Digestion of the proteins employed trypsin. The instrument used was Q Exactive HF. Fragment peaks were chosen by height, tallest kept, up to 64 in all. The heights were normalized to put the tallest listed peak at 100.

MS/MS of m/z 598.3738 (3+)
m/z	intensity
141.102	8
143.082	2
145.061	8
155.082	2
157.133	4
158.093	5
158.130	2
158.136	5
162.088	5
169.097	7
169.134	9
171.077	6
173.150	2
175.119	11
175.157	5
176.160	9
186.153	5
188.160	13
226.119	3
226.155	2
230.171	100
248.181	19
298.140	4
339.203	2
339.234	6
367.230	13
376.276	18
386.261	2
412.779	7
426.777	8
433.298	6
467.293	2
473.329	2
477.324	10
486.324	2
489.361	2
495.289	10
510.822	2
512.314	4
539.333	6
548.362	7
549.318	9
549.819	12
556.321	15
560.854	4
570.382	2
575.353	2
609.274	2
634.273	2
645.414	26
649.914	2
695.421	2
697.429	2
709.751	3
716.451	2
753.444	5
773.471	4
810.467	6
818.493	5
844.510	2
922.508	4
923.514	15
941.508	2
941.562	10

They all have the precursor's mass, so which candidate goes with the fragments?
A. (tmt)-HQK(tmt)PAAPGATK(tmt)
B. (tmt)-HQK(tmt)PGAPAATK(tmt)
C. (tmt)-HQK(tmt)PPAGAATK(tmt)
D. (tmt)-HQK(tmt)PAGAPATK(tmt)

(tmt)-HQK(tmt)PAGAPATK(tmt) (D).

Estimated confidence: 0.99
Ion assignments: {"intact tag": 230.171, "y4": 645.414, "y1": 376.276, "b1": 367.230, "y8": 941.562, "y2": 477.324, "b2": 495.289, "b3^2": 426.777, "y3": 548.362, "a1": 339.234, "b6^2": 539.333, "y6": 773.471, "int. PAG": 226.119, "b5^2": 510.822, "a2": 467.293, "y5": 716.451, "y9^2": 649.914, "y7": 844.510}